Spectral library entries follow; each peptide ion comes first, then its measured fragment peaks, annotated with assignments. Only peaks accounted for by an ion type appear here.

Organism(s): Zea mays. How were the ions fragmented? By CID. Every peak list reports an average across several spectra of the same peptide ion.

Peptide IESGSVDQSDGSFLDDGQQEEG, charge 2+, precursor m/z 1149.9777
334.120 24 y3+
462.177 57 y4+
474.213 21 b5+
555.267 22 b6-H2O+
573.279 64 b6+
647.253 41 y6+
688.303 44 b7+
762.277 44 y7+
798.350 30 b8-H2O+
816.362 66 b8+
877.307 100 y8+
903.392 46 b9+
990.389 54 y9+
1018.424 30 b10+
1137.454 27 y10+
1140.958 31 precursor-H2O++
1162.470 22 b12+
1281.496 18 y12+
1309.536 17 b13+
1422.620 22 b14+
1483.568 13 y14+
Chance of being right: 0.99

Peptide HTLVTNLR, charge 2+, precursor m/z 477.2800
239.110 6 b2+
352.191 4 b3+
451.257 4 b4+
468.267 33 precursor-H2O++
486.259 5 y4-NH3+
503.284 15 y4+
534.292 2 b5-H2O+
585.330 2 y5-NH3+
602.351 31 y5+
648.341 5 b6-H2O+
666.348 3 b6+
697.427 3 y6-H2O+
698.409 3 y6-NH3+
715.434 84 y6+
761.420 3 b7-H2O+
798.469 9 y7-H2O+
816.481 100 y7+
Chance of being right: 0.99

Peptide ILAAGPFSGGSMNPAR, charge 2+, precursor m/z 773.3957
199.177 10 a2+
227.171 24 b2+
256.160 8 int(LAA)
298.207 51 b3+
313.181 20 int(LAAG)
341.247 10 a4+
343.203 26 y3+
369.243 26 b4+
398.270 22 a5+
426.264 26 b5+
457.245 17 y4+
560.755 63 y11++
580.260 6 y12-H2O++
588.280 15 y5+
589.265 65 y12++
624.783 52 y13++
642.386 7 a7+
651.296 8 y14-H2O++
651.795 10 y14-NH3++
660.301 83 y14++
670.383 14 b7+
675.316 18 y6+
716.845 30 y15++
732.334 35 y7+
739.403 10 b8-H2O+
757.413 15 b8+
764.380 16 precursor-H2O++
764.878 16 precursor-NH3++
789.355 100 y8+
814.431 7 b9+
858.374 5 y9-H2O+
876.387 78 y9+
1023.453 24 y10+
1120.506 86 y11+
1177.527 80 y12+
1203.567 4 b13+
1204.566 5 b13+ 13C
1248.561 29 y13+
1319.605 26 y14+
Chance of being right: 0.99

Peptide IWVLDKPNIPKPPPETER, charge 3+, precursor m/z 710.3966
272.173 40 a2+
286.151 10 y2-H2O+
300.167 19 b2+
399.236 18 b3+
405.200 14 y3+
413.202 30 y7++
525.778 12 y9++
582.315 18 y10++
610.665 10 y16+++
627.356 12 b5+
652.885 18 b11++
672.697 36 y17+++
687.865 38 y12++
704.727 9 precursor-NH3+++
728.346 47 y6+
751.919 42 y13++
789.923 14 b14-NH3++
809.427 43 y14++
825.396 100 y7+
865.962 86 y15++
915.497 66 y16++
966.523 29 b8+
1050.533 23 y9+
Chance of being right: 0.99

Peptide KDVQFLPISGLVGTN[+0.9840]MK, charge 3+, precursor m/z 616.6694
373.172 12 int(VGTN[+0.9840])
393.172 23 y3+
471.246 15 b4+
494.220 13 y4+
551.241 57 y5+
559.293 27 y11++
601.288 12 b5-NH3+
618.316 53 b5+
650.309 64 y6+
731.399 100 b6+
820.418 36 y8+
907.444 73 y9+
941.533 18 b8+
1020.530 16 y10+
1085.579 15 b10+
1117.589 13 y11+
1198.664 8 b11+
Chance of being right: 0.99

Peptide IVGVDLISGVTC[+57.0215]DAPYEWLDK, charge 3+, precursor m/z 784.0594
448.143 9 int(TC[+57.0215]DA)
475.727 29 y7++
484.268 9 b5+
511.243 11 y8++
561.294 19 y4+
597.352 27 b6+
648.773 18 y10++
682.439 8 a7+
690.333 16 y5+
699.296 24 y11++
699.798 26 y11++ 13C
710.432 39 b7+
797.462 9 b8+
820.856 12 y14++
836.470 10 b9-H2O+
853.392 12 y6+
854.486 25 b9+
925.558 7 a10+
950.448 100 y7+
953.551 29 b10+
1021.485 20 y8+
1054.599 11 b11+
1136.512 21 y9+
1296.538 11 y10+
1397.592 7 y11+
Chance of being right: 0.99